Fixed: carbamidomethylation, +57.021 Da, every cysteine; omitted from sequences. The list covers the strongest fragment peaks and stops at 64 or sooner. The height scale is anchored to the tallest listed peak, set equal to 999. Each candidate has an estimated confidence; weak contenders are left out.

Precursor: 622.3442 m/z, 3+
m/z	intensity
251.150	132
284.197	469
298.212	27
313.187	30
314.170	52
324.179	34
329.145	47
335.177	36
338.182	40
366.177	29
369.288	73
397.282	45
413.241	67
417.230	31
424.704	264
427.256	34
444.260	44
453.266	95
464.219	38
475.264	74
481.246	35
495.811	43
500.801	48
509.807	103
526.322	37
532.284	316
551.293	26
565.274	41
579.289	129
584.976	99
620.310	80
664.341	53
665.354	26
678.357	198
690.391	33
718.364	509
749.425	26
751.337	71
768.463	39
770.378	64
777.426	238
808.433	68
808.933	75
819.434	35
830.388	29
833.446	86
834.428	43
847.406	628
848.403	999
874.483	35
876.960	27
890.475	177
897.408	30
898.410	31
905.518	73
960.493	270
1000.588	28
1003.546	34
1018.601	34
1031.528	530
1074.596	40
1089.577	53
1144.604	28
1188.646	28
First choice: not identified
Observed mass: 1864.011 Da

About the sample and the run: Organism(s): Myxococcus xanthus. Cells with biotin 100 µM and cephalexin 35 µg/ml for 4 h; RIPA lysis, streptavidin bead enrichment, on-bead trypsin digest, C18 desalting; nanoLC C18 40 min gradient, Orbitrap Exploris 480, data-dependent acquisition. Recorded for this sample: material: cells; treatment: biotin 100 µM and cephalexin 35 µg/ml; time: 4 h; medium: 1% CTT liquid medium; extract: streptavidin enrichment of biotinylated proteins, on-bead tryptic digest. Enzymatic digestion was performed using trypsin. Instrument: Orbitrap Exploris 480 (fragmentation by HCD).